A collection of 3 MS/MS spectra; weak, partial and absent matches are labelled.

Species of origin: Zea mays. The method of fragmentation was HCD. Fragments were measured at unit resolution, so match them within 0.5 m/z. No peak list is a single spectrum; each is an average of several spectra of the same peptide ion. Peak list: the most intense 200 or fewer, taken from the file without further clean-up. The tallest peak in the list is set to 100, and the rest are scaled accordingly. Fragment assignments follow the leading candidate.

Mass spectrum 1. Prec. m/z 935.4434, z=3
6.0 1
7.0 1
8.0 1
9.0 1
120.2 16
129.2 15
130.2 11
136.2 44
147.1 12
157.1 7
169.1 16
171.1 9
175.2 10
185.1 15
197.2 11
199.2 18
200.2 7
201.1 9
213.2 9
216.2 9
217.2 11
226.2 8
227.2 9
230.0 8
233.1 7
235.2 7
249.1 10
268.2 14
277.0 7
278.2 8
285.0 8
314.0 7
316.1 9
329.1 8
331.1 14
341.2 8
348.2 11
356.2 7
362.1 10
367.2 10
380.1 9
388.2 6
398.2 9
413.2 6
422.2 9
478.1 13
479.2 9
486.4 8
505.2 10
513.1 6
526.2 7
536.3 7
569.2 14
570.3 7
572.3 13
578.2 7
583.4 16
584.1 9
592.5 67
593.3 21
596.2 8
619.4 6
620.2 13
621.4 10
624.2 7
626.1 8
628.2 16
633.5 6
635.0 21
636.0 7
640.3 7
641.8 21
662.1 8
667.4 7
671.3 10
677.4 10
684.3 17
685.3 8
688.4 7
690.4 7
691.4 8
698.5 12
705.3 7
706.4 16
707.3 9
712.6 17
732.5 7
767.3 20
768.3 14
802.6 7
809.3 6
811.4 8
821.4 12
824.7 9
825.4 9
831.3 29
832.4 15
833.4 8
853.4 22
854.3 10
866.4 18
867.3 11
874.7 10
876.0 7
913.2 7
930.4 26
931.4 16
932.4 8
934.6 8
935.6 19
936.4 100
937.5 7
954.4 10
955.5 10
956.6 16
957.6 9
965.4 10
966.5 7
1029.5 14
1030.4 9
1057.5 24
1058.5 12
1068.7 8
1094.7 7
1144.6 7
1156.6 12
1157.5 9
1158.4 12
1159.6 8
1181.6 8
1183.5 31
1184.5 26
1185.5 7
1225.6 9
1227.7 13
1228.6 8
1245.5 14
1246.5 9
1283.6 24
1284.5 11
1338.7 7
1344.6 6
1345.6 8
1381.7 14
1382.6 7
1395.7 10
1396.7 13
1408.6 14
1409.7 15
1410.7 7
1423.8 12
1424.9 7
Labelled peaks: [(136.2, "immonium Y"), (1183.5, "b(20)-H2O²⁺ or b(20)-NH3²⁺"), (831.3, "y(7)"), (930.4, "y(8)"), (1283.6, "b(11)"), (853.4, "b(7)"), (684.3, "y(6)"), (706.4, "b(6)"), (931.4, "y(8)+i"), (120.2, "immonium F"), (1409.7, "y(12)+i"), (832.4, "y(7)+i"), (185.1, "a(2)"), (1029.5, "y(9)"), (569.2, "y(5)"), (1245.5, "y(11)"), (1408.6, "y(12)"), (1396.7, "b(12)"), (147.1, "y(1)"), (1158.4, "y(10)"), (1284.5, "b(11)+i"), (854.3, "b(7)+i"), (954.4, "b(8)"), (1246.5, "y(11)+i"), (422.2, "y(4)"), (213.2, "b(2)"), (1030.4, "y(9)+i"), (707.3, "b(6)+i"), (341.2, "b(3)"), (685.3, "y(6)+i"), (278.2, "y(2)"), (570.3, "y(5)+i"), (688.4, "b(6)-H2O")]
Putative IDs:
1) VLQHDLFTN[+0.9840]DVIYSEVVFDM[+15.9949]GSMK 90%
Order not fixed by the main ion series: V1-L2, H4-L6, N9-V11, G21-S22

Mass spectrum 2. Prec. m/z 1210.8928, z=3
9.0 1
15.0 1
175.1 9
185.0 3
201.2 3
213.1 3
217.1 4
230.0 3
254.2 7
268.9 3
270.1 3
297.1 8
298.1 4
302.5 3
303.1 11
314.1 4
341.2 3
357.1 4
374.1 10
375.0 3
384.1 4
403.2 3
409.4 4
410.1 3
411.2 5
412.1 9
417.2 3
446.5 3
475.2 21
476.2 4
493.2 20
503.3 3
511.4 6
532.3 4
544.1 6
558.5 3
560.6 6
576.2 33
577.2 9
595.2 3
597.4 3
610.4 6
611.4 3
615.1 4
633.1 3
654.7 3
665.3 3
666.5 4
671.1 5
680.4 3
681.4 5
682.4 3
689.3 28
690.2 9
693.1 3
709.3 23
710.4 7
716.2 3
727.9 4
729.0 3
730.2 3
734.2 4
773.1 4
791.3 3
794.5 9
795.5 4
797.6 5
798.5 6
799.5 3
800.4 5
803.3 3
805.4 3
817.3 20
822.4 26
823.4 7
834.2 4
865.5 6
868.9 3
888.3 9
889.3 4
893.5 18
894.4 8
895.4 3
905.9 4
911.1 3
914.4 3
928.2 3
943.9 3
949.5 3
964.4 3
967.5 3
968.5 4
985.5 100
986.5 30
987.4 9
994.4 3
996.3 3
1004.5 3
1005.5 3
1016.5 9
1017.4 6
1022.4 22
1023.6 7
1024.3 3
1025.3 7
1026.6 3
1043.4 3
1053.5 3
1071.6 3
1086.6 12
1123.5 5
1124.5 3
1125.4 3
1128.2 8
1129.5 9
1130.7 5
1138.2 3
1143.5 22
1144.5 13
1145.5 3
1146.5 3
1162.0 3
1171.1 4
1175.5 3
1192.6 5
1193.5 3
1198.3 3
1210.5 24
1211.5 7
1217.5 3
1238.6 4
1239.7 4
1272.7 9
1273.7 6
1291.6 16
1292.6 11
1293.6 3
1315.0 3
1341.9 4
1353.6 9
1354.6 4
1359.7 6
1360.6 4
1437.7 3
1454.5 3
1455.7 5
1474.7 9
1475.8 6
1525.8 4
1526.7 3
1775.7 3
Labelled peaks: [(985.5, "y(9)"), (576.2, "y(5)"), (986.5, "y(9)+i"), (689.3, "y(6)"), (822.4, "b(8)"), (709.3, "b(7)"), (1143.5, "y(11)"), (1022.4, "b(10)"), (475.2, "y(4)"), (493.2, "y(9)²⁺"), (817.3, "y(7)"), (893.5, "b(9)"), (1144.5, "y(11)+i"), (1086.6, "y(10)"), (303.1, "y(2)"), (374.1, "y(3)"), (888.3, "y(8)"), (577.2, "y(5)+i"), (412.1, "b(4)"), (1474.7, "y(14)"), (175.1, "y(1)"), (794.5, "a(8)"), (1272.7, "y(12)"), (1353.6, "b(13)"), (690.2, "y(6)+i"), (894.4, "b(9)+i"), (823.4, "b(8)+i"), (710.4, "b(7)+i"), (1023.6, "b(10)+i"), (254.2, "b(2)"), (1359.7, "y(13)"), (1273.7, "y(12)+i"), (1475.8, "y(14)+i"), (1123.5, "b(11)"), (476.2, "y(4)+i"), (968.5, "y(9)-NH3"), (1354.6, "b(13)+i"), (1360.6, "y(13)+i"), (1238.6, "b(12)"), (889.3, "y(8)+i"), (996.3, "y(19)²⁺"), (1004.5, "b(10)-H2O"), (1454.5, "b(14)"), (967.5, "y(9)-H2O"), (1124.5, "b(11)+i"), (1775.7, "y(17)"), (1053.5, "y(20)²⁺"), (375.0, "y(3)+i"), (341.2, "b(3)"), (805.4, "b(8)-NH3")]
Putative IDs:
1) RPSAPTVIAETDDTANDTN[+0.9840]GEDSEGTPAQLTTAQR 90%
2) RPSAPTVIAETDDTAN[+0.9840]DTNGEDSEGTPAQLTTAQR 10%
Too few site-determining ions to place the modification firmly.
Order not fixed by the main ion series: R1-P2, P5-V7, D17-T18, N19-E21

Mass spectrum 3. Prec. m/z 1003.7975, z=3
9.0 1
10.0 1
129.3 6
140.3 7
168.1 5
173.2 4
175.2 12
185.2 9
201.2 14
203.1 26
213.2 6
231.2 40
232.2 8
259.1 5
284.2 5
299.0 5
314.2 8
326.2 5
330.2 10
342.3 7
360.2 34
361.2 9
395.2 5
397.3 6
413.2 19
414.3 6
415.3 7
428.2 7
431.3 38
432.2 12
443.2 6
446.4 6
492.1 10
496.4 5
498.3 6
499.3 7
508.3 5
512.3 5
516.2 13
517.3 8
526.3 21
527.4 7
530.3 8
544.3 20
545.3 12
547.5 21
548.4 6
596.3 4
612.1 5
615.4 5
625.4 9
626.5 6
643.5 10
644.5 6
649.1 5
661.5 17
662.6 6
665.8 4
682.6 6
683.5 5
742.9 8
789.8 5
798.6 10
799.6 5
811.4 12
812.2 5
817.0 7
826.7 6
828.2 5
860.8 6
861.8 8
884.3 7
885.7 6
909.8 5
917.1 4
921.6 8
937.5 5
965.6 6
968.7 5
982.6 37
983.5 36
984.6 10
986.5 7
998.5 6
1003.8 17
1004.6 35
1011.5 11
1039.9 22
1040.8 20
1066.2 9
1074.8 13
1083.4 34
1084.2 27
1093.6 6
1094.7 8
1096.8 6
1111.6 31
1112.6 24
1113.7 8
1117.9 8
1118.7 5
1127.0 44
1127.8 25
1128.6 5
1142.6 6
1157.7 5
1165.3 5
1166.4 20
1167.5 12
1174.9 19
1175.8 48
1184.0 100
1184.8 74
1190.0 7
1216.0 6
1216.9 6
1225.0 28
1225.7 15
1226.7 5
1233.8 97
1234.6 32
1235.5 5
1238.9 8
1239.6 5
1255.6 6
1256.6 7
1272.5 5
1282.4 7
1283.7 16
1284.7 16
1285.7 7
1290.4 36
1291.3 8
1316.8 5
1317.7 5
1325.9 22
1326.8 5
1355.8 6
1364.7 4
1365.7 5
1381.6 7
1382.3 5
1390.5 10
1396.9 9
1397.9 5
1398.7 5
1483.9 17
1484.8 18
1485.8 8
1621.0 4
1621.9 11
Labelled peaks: [(1184.0, "y(23)²⁺"), (1233.8, "y(24)²⁺"), (1127.0, "y(22)²⁺"), (231.2, "b(2)"), (431.3, "b(4)"), (982.6, "y(9)"), (1290.4, "y(25)²⁺"), (1083.4, "y(21)²⁺"), (360.2, "b(3)"), (1111.6, "y(10)"), (203.1, "a(2)"), (1112.6, "y(10)+i"), (1325.9, "y(26)²⁺"), (1039.9, "y(20)²⁺"), (526.3, "b(5)-H2O"), (547.5, "y(5)"), (544.3, "b(5)"), (1174.9, "b(23)²⁺ or y(23)-H2O²⁺"), (413.2, "b(4)-H2O"), (1484.8, "y(14)+i"), (1483.9, "y(14)"), (661.5, "y(6)"), (1283.7, "y(12)"), (1284.7, "y(12)+i"), (1074.8, "y(21)-H2O²⁺"), (175.2, "y(1)"), (432.2, "b(4)+i"), (811.4, "y(15)²⁺"), (1011.5, "y(19)²⁺"), (643.5, "b(6)"), (492.1, "y(9)²⁺"), (798.6, "y(7) or b(16)-H2O²⁺"), (1390.5, "y(27)²⁺"), (1396.9, "y(13)"), (625.4, "b(6)-H2O"), (361.2, "b(3)+i"), (861.8, "y(16)²⁺"), (527.4, "b(5)-H2O+i"), (414.3, "b(4)-H2O+i"), (548.4, "y(5)+i"), (1142.6, "b(12)-H2O"), (213.2, "b(2)-H2O"), (662.6, "y(6)+i"), (446.4, "y(4)"), (1093.6, "y(10)-H2O"), (615.4, "a(6)"), (1397.9, "y(13)+i")]
Putative IDs:
1) TEEALVNSSGGN[+0.9840]QTHSLGDEPSHNTSLAR 50%
2) TEEALVNSSGGNQ[+0.9840]THSLGDEPSHNTSLAR 35%
3) TEEALVNSSGGNQTHSLGDEPSHN[+0.9840]TSLAR 10%
Too few site-determining ions to place the modification firmly.